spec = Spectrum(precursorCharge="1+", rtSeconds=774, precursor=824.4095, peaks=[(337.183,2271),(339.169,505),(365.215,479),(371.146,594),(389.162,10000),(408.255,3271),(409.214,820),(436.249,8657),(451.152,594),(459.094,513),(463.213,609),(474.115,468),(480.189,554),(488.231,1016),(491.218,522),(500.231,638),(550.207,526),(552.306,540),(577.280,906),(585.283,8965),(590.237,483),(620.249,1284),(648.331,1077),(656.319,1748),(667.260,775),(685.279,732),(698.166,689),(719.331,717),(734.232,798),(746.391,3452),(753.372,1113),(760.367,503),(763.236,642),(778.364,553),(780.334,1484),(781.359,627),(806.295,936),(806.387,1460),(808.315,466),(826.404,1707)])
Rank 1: APAPVPDSA (confidence 99%)
Elemental formula: C36H57N9O13
Calculated monoisotopic mass: 823.4076 Da
Precursor error: -6.5 ppm
Matched intensity: 61%
Bond coverage: 6 of 8
From protein: Amyloid beta A4 precursor protein-binding family B member 1-interacting protein (APBB1IP, Q7Z5R6)
Residues: 609-617
Precursor neutral mass: 823.402 Da
Ions assigned: 337.183 b4 | 365.215 int(PAPV) | 389.162 y4 | 408.255 a5 | 436.249 b5 | 488.231 y5 | 585.283 y6 | 648.331 b7 | 656.319 y7 | 753.372 y8

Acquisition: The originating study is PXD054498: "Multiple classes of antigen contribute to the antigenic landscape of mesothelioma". Sample species: Homo sapiens. Conditions of this sample: material: pleural effusion cells; clinical group: epithelioid malignant pleural mesothelioma; extract: HLA class I peptides (W6/32 immunoprecipitation). There was no protease digestion in this experiment. Instrument used: Bruker Daltonics timsTOF series.